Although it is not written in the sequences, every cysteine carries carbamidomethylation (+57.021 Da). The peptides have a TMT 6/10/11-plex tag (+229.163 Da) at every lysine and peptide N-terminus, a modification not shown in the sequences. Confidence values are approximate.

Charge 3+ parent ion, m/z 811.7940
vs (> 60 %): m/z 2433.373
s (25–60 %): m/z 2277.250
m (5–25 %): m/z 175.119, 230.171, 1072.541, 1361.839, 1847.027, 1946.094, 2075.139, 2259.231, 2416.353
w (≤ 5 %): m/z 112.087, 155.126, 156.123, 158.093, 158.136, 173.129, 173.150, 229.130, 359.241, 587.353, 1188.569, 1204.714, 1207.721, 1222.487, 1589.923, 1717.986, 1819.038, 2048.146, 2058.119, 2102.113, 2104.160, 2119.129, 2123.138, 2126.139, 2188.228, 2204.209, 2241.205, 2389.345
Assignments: 175.119 (y1); 359.241 (y3); 587.353 (y5); 1072.541 (y10); 1361.839 (b6); 1589.923 (b9); 1717.986 (b10); 1847.027 (b11); 1946.094 (b12); 2075.139 (b13); 2188.228 (b14); 158.093 (y1-NH3); 229.130 (y2-NH3); 2058.119 (b13-NH3); 1819.038 (a11); 2433.373 (prec); 112.087 (imm. R-NH3); 230.171 (tag ion)
Ranked matches:
#1 TKSNKDGGNQEVEIAR, 99%
Mods: only the fixed ones | Chemical formula: C94[13C]12H180N27[15N]3O34 | Theoretical neutral mass: 2432.3592 Da | Precursor error: +0.4 ppm | Share of listed intensity explained: 63% | Cleavages seen: 8 of 15 | From protein: cAMP-dependent protein kinase type II-alpha regulatory subunit (PRKAR2A, P13861) | Position in protein: 314-329 | Organism: Homo sapiens

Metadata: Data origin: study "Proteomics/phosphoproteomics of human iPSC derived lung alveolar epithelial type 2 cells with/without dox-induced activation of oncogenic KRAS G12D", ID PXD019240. The specimen is from Homo sapiens. Experimental condition: strain: iPSC line with NKX2-1 GFP and SFTPC tdTomato reporters; material: iPSC-derived alveolar epithelial type 2 cells; genotype: doxycycline-inducible KRAS G12D in AAVS1; extract: whole proteome; tmt mix: doxycycline vs vehicle. The digestion used trypsin. The data come from Q Exactive HF-X. Charge deconvolution was applied to those fragments whose charge was readable.